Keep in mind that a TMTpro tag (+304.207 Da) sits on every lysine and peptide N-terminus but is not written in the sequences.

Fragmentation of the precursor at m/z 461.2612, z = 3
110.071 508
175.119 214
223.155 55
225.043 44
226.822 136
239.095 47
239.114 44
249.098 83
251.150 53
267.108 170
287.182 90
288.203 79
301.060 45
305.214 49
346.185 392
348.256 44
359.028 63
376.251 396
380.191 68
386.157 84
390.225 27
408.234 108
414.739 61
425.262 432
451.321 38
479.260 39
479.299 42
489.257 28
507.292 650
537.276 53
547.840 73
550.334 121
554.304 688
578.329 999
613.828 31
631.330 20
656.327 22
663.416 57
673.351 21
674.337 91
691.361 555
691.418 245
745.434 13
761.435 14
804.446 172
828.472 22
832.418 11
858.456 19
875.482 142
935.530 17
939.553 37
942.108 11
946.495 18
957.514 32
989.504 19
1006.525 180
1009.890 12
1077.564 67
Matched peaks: {"y1 +R": 175.119, "y2 +I": 288.203, "y3 +H": 425.262, "y4 +E": 554.304, "y5 +H": 691.361, "y5(2+)": 346.185, "y6 +I": 804.446, "y7 +A": 875.482, "y8 +M": 1006.525, "b1 +A": 376.251, "b2 +M": 507.292, "b3 +A": 578.329, "b4 +I": 691.418, "b5 +H": 828.472, "b5(2+)": 414.739, "b6 +E": 957.514, "b6(2+)": 479.260, "y3-17": 408.234, "y4-17": 537.276, "y5-18": 673.351, "y5-17": 674.337, "y7-17": 858.456, "y8-17": 989.504, "a1": 348.256, "a2": 479.299, "a3": 550.334, "a4": 663.416, "int. IH-28": 223.155, "int. HE-28": 239.114, "int. HE-18": 249.098, "int. IH": 251.150, "int. HE": 267.108, "int. IHE": 380.191, "imm H": 110.071, "cleaved tag": 305.214}
Candidate peptides: {"AMAIHEHIR": "very strong"}
Modifications: only the fixed ones
Elemental formula: C54[13C]7H101N17[15N]2O15S
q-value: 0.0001
Precursor neutral mass: 1380.762 Da
Order taken from the database: none

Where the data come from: The peptides come from proteins digested with trypsin. The experiment used Orbitrap Fusion Lumos as its mass spectrometer.